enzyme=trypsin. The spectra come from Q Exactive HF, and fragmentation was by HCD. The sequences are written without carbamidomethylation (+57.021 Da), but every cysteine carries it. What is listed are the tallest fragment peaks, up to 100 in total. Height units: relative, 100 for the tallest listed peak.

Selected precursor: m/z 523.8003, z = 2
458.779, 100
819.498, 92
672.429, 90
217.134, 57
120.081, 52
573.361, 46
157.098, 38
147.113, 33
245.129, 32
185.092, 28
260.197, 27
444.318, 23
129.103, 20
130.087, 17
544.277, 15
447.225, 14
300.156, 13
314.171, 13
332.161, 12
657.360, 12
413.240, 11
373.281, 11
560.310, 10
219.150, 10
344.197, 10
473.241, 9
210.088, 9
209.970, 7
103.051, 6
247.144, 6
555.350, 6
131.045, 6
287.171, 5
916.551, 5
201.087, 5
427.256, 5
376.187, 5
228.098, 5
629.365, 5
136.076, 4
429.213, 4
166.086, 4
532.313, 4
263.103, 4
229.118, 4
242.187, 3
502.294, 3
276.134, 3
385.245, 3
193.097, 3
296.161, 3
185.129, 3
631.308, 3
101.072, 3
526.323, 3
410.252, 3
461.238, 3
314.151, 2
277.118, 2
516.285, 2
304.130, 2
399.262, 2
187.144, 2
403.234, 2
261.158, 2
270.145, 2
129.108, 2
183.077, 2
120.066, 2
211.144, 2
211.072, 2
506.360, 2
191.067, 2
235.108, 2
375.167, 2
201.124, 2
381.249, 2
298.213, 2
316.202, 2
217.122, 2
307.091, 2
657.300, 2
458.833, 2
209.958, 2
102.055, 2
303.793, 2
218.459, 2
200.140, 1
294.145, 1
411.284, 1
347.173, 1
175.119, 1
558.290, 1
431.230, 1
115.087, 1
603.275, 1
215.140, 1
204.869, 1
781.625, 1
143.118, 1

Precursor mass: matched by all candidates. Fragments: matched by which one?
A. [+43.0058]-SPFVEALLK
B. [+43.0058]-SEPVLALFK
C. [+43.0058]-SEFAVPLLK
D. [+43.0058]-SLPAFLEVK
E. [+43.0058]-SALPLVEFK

Option A, [+43.0058]-SPFVEALLK. Matched ions (b and y): 14 for A, 4 for B, 6 for C, 4 for D and 4 for E.

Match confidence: very likely
Interpreted peaks: imm E = 102.055, a(1) = 103.051, imm F = 120.081, y(1)-H2O = 129.103, y(1)-NH3 = 130.087, b(1) = 131.045, y(1) = 147.113, internal EA-H2O = 183.077, internal AL = 185.129, internal EA = 201.087, internal VE-CO = 201.124, b(2)-H2O = 210.088, internal PF-CO = 217.134, internal FV-CO = 219.150, b(2) = 228.098, internal VE = 229.118, y(2)-H2O = 242.187, internal PF = 245.129, internal FV = 247.144, y(2) = 260.197, internal EAL-H2O = 296.161, internal ALL = 298.213, internal VEA = 300.156, internal EAL = 314.171, internal PFV = 344.197, a(3) = 347.173, y(3) = 373.281, b(3) = 375.167, internal FVE = 376.187, y(7) 2+ = 410.252, internal VEAL = 413.240, internal EALL = 427.256, y(4) = 444.318, internal FVEA = 447.225, y(8) 2+ = 458.779, internal PFVE = 473.241, internal PFVEA = 544.277, y(5)-H2O = 555.350, y(5) = 573.361, b(5) = 603.275, internal PFVEAL = 657.360, y(6) = 672.429, y(7) = 819.498, y(8) = 916.551